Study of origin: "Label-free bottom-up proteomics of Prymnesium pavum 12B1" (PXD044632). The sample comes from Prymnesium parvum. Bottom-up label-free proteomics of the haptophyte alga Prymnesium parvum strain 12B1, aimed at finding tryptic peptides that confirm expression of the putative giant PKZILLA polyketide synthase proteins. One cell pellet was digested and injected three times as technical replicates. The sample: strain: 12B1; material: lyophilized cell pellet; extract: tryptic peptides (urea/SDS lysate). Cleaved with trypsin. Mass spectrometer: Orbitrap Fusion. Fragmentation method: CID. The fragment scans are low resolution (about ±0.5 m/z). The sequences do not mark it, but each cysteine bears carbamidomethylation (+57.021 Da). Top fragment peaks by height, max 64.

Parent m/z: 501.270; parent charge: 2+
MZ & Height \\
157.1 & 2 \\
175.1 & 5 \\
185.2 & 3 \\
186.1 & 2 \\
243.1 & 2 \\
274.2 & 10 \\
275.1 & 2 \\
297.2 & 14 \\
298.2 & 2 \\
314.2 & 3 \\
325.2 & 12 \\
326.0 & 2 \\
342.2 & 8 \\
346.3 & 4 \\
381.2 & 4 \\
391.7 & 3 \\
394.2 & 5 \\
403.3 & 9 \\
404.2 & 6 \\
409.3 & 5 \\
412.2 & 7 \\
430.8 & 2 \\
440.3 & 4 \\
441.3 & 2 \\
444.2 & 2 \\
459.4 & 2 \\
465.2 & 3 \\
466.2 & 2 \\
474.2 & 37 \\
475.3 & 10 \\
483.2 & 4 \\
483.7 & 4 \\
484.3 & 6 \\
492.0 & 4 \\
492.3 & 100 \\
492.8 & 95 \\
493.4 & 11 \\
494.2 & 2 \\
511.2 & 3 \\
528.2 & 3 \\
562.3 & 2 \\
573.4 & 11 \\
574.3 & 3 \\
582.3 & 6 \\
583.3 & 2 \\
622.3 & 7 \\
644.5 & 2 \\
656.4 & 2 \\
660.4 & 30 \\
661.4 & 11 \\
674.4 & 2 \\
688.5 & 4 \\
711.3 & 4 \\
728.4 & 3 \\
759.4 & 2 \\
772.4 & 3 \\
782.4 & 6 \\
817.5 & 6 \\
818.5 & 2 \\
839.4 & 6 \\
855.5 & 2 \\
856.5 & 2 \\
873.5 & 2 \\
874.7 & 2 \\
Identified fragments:
* 157.1 = y1-H2O
* 175.1 = y1
* 243.1 = b3
* 274.2 = y2
* 314.2 = a4
* 325.2 = b4-NH3
* 342.2 = b4
* 403.3 = y3
* 412.2 = b5-NH3
* 474.2 = y4
* 475.3 = y4+i
* 492.3 = precursor-H2O^2
* 511.2 = b6-NH3
* 528.2 = b6
* 573.4 = y5
* 574.3 = y5+i
* 582.3 = b7-NH3
* 583.3 = b7-NH3+i
* 660.4 = y6
* 661.4 = y6+i
* 711.3 = b8-NH3
* 728.4 = b8
* 759.4 = y7
* 855.5 = y9-H2O
* 856.5 = y9-NH3
* 873.5 = y9
Suggested sequence: QGGVSVAEVR, probability 0.99
Backbone bonds with an ion: 8 of 9; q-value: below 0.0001; From protein: pyridoxal 5'-phosphate synthase (glutamine hydrolyzing) (AB1Y20_006409, A0AB34J3V0)